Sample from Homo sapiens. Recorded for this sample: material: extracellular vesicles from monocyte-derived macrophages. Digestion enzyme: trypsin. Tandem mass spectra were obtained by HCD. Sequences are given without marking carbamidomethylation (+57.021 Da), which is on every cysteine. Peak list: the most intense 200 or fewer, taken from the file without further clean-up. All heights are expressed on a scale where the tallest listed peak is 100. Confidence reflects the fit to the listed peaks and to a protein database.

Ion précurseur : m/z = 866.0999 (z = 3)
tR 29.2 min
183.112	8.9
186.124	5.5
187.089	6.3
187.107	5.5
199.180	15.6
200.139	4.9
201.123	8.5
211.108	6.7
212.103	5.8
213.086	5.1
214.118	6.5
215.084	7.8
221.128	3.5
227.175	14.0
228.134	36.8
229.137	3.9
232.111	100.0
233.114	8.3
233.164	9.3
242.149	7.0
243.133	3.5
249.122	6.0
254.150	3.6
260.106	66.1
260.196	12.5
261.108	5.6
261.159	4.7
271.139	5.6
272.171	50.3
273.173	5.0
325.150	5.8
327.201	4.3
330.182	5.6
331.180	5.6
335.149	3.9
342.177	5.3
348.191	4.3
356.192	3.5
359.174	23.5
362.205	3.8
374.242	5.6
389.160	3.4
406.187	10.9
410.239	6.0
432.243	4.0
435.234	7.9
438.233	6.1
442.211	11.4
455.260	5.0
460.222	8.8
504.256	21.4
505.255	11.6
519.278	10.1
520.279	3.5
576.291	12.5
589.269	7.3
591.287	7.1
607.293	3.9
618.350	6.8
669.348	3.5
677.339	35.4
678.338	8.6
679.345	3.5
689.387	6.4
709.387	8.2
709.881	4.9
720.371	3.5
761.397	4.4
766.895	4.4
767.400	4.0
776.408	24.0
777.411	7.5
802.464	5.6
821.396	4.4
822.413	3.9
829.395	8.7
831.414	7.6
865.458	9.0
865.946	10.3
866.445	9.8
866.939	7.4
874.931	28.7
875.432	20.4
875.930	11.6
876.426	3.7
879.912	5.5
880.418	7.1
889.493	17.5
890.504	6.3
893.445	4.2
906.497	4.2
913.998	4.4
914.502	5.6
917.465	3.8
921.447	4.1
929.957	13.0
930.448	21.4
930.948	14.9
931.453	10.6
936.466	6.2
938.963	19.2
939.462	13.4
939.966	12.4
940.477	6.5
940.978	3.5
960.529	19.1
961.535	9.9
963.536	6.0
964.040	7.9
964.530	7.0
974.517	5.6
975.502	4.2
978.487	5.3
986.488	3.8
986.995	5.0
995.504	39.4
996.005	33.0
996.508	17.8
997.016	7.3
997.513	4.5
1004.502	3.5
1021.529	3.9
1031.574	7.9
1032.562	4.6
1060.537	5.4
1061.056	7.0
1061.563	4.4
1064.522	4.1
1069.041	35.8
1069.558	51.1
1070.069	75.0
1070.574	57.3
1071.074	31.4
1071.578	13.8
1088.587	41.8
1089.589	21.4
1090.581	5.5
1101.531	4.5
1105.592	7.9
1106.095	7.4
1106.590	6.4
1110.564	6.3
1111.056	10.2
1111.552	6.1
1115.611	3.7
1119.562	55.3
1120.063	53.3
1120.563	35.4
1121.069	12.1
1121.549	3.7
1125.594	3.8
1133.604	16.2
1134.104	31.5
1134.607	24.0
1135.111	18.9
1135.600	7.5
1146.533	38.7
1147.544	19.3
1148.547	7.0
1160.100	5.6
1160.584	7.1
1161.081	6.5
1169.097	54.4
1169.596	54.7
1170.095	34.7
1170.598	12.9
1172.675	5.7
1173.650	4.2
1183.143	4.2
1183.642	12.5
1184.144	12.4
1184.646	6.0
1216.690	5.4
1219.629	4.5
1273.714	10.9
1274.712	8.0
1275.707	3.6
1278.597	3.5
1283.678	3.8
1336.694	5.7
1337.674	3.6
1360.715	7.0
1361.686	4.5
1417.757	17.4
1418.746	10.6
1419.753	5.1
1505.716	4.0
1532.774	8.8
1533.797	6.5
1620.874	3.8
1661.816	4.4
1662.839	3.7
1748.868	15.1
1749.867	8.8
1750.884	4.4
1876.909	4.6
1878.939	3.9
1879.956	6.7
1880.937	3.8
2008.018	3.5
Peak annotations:
- 183.112: internal-VT-H2O
- 186.124: internal-GK
- 201.123: internal-VT
- 221.128: internal-TF-CO
- 232.111: a2+
- 233.114: a2+ isotope
- 233.164: internal-FL-CO
- 242.149: internal-LQ
- 249.122: internal-TF
- 260.106: b2+
- 261.108: b2+ isotope
- 261.159: internal-FL
- 330.182: internal-VTF-H2O
- 331.180: a3+
- 335.149: y2+
- 348.191: internal-VTF
- 359.174: b3+
- 362.205: internal-TFL
- 389.160: y3-NH3+
- 406.187: y3+
- 442.211: b4-H2O+
- 460.222: b4+
- 576.291: y5+
- 607.293: b5+
- 677.339: y6+
- 678.338: y6+ isotope
- 679.345: y6+ 2nd isotope
- 709.387: y15++
- 720.371: b6+
- 766.895: y16++
- 767.400: y16++ isotope
- 776.408: y7+
- 777.411: y7+ isotope
- 822.413: y17-H2O++
- 831.414: y17++
- 874.931: y18++
- 875.432: y18++ isotope
- 875.930: y18++ 2nd isotope
- 876.426: y18++ 3rd isotope
- 889.493: y8+
- 890.504: y8+ isotope
- 929.957: y19-H2O++
- 930.448: y19-NH3++
- 930.948: y19-NH3++ isotope
- 931.453: y19-NH3++ 2nd isotope
- 938.963: y19++
- 939.462: y19++ isotope
- 939.966: y19++ 2nd isotope
- 960.529: y9+
- 961.535: y9+ isotope
- 986.995: y20-NH3++
- 995.504: y20++
- 996.005: y20++ isotope
- 996.508: y20++ 2nd isotope
- 997.016: y20++ 3rd isotope
- 1031.574: y10+
- 1069.041: y21++
- 1088.587: y11+
- 1089.589: y11+ isotope
- 1110.564: y22-H2O++
- 1111.056: y22-NH3++
- 1111.552: y22-NH3++ isotope
- 1119.562: y22++
- 1120.063: y22++ isotope
- 1120.563: y22++ 2nd isotope
- 1121.069: y22++ 3rd isotope
- 1160.100: y23-H2O++
- 1160.584: y23-NH3++
- 1161.081: y23-NH3++ isotope
- 1169.097: y23++
- 1169.596: y23++ isotope
- 1170.095: y23++ 2nd isotope
- 1170.598: y23++ 3rd isotope
- 1216.690: y12+
- 1273.714: y13+
- 1274.712: y13+ isotope
- 1275.707: y13+ 2nd isotope
- 1417.757: y15+
- 1532.774: y16+
- 1661.816: y17+
- 1748.868: y18+
- 1749.867: y18+ isotope
- 1750.884: y18+ 2nd isotope
- 1876.909: y19+
Candidate: CVVTFLQSEDGSGKGAALVTAVACR [confident, 99%]
Modified residues: only the fixed ones
Molecular formula: C109H182N32O37S2
Bonds covered: 20 of 24
Protein's organism: Homo sapiens
Neutral mass: 2595.278 Da